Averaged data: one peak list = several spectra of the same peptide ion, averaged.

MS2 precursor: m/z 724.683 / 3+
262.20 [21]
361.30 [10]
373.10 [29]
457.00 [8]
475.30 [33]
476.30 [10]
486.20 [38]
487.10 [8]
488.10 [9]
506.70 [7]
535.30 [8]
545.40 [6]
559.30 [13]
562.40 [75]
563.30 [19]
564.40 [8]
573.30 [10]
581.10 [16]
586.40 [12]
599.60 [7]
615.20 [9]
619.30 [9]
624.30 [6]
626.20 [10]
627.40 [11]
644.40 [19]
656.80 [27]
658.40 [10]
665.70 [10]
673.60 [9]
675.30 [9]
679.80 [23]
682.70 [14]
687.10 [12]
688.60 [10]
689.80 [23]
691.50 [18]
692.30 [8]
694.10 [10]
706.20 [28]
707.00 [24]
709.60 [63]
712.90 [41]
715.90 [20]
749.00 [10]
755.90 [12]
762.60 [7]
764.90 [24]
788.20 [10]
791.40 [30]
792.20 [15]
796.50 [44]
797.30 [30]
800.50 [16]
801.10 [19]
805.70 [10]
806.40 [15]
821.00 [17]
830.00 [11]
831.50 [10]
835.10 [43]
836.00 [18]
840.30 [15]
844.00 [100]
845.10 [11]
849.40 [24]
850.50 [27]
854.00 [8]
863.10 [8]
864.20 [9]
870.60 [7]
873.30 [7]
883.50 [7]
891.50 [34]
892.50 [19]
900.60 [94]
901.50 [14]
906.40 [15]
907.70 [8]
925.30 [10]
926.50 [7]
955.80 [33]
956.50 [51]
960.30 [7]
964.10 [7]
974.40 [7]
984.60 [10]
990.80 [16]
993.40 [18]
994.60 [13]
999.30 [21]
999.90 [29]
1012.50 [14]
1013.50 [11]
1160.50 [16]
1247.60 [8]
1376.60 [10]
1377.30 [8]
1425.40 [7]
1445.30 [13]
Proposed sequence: DAWISAFQQLSESFSNVSR (0.99)
PTMs: none | Formula: C96H142N26O32 | Theoretical neutral mass: 2171.0283 Da | From protein: UPF0744 protein C106.03 (SPBC106.03, Q9URV8) | Organism: Schizosaccharomyces pombe
Peak labels: y_2 at 262.20, y_3 at 361.30, b_3 at 373.10, y_4 at 475.30, y_4 iso1 at 476.30, b_4 at 486.20, b_4 iso1 at 487.10, y_9(2+) at 506.70, y_5 at 562.40, b_5 at 573.30, b_10(2+) at 581.10, b_11(2+) at 624.30, y_11(2+) at 627.40, b_6 at 644.40, y_12(2+) at 691.50, y_6 at 709.60, y_13(2+) at 764.90, b_7 at 791.40, y_7 at 796.50, y_14(2+) at 800.50, y_15-H2O(2+) at 835.10, y_15(2+) at 844.00, b_15(2+) at 849.40, y_16-H2O(2+) or a_8 at 891.50, y_16(2+) at 900.60, b_16(2+) at 906.40, y_8 at 925.30, b_17(2+) at 955.80, y_17(2+) at 993.40, y_9 at 1012.50, y_9 iso1 at 1013.50, b_10 at 1160.50, b_11 at 1247.60, b_12 at 1376.60

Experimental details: Sample source (organism): Schizosaccharomyces pombe. The peptide ions were fragmented by CID. Expect fragment mass errors of up to 0.5 m/z.